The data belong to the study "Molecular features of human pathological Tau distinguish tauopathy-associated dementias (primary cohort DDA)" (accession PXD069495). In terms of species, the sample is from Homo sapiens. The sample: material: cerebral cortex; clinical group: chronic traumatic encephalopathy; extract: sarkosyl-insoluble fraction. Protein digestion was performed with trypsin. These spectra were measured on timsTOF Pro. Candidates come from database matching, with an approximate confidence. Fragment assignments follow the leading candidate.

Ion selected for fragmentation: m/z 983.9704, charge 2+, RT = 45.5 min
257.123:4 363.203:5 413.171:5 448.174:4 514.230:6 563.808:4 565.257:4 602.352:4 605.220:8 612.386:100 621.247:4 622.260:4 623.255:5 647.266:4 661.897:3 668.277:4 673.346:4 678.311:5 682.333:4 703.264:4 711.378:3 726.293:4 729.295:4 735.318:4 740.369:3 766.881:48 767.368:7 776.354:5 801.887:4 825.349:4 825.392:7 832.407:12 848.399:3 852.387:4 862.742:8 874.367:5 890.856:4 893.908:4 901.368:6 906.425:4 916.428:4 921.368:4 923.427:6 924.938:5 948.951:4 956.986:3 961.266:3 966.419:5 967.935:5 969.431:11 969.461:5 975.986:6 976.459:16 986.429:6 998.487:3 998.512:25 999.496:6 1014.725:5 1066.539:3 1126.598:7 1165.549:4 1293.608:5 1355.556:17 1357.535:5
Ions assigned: y9++ 563.81 | y5+ 612.39 | b6+ 621.25 | y13++ 766.88 | b9+ 969.43 | y8+ 998.51 | y9+ 1126.60 | b12+ 1355.56
Best match: FATDGEGYKPC(pam)DPQVIR, probability 90%
PTMs: propionamide on C11
Molecular formula: C86H131N23O28S
Calculated monoisotopic mass: 1965.9255 Da
Precursor error: +0.4 ppm
Matched intensity: 44%
Source protein: Spectrin beta chain, non-erythrocytic 1 (SPTBN1, Q01082)
Order not fixed by the main ion series: F1-D4, G5-E6, G7-Y8, P10-D12, P13-R17